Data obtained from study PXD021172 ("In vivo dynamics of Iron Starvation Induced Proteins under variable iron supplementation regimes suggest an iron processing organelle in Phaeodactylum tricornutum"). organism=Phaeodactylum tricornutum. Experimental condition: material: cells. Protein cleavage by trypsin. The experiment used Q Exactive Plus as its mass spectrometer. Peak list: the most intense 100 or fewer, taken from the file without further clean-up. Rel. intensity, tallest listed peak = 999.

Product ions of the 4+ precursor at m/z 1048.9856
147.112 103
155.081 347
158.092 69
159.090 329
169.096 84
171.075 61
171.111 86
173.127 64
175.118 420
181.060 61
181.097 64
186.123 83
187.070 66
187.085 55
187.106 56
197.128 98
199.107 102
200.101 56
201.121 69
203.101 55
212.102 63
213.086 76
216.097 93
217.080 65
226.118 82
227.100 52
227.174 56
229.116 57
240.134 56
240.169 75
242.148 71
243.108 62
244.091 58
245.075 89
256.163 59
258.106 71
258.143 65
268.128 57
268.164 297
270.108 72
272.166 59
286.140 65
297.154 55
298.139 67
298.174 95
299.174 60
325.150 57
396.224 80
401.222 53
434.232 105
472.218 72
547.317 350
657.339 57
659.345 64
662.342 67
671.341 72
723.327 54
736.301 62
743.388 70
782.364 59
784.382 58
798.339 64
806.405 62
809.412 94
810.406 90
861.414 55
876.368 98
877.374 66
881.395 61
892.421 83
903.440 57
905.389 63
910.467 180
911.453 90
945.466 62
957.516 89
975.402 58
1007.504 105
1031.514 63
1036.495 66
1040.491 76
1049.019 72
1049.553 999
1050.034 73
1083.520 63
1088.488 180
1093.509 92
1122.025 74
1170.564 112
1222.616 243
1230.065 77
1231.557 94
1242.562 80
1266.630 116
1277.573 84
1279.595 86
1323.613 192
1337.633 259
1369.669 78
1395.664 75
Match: (cam)-GGTTGYDM(ox)AVALPGLQSGEEGDDDLFKENNKTFDITTGR - very weak or GGTTGYDM(ox)AVALPGLQSGEEGD(cam)DDLFKENNKTFDITTGR - very weak or GGTTGYDMAVALP(ox)GLQSGEEGD(cam)DDLFKENNKTFDITTGR - very weak
Localization is not certain.
Precursor neutral mass: 4191.913 Da
Peak assignments, assuming the first: 158.092 y1-NH3 | 175.118 y1 | 434.232 y4 | 547.317 y5 | 662.342 y6 | 809.412 y7 | 910.467 y8 | 1007.504 y17^2 | 1093.509 y19^2 | 1242.562 y22-NH3^2 | 1266.630 y11 | 1395.664 y12